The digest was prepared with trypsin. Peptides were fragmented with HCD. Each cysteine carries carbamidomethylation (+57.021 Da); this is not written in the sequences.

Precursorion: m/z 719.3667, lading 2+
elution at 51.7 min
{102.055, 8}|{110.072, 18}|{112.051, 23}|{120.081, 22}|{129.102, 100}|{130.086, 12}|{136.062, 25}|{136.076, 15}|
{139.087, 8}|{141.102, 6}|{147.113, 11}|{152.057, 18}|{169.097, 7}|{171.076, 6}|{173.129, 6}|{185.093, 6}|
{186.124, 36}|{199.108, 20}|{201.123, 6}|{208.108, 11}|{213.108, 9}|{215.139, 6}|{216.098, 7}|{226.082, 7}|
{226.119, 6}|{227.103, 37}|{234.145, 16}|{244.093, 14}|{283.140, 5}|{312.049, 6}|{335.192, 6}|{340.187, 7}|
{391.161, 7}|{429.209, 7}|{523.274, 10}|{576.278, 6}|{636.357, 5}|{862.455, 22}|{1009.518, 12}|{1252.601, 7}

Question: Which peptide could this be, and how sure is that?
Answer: GKNEFPEISTTSK
ID confidence: 99%

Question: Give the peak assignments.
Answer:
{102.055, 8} [Imm-E]|{110.072, 18} [unknown]|{112.051, 23} [unknown]|{120.081, 22} [Imm-F]|{129.102, 100} [y1-H2O]|{130.086, 12} [y1-NH3]|{136.062, 25} [unknown]|{136.076, 15} [unknown]|
{139.087, 8} [unknown]|{141.102, 6} [unknown]|{147.113, 11} [y1]|{152.057, 18} [unknown]|{169.097, 7} [b2-NH3]|{171.076, 6} [unknown]|{173.129, 6} [unknown]|{185.093, 6} [unknown]|
{186.124, 36} [b2]|{199.108, 20} [unknown]|{201.123, 6} [unknown]|{208.108, 11} [unknown]|{213.108, 9} [unknown]|{215.139, 6} [unknown]|{216.098, 7} [unknown]|{226.082, 7} [unknown]|
{226.119, 6} [unknown]|{227.103, 37} [unknown]|{234.145, 16} [y2]|{244.093, 14} [unknown]|{283.140, 5} [b3-NH3]|{312.049, 6} [unknown]|{335.192, 6} [y3]|{340.187, 7} [int PEI]|
{391.161, 7} [int NEF]|{429.209, 7} [b4]|{523.274, 10} [y5]|{576.278, 6} [b5]|{636.357, 5} [y6]|{862.455, 22} [y8]|{1009.518, 12} [y9]|{1252.601, 7} [y11]

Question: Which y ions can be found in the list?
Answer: y1, y2, y3, y5, y6, y8, y9 and y11.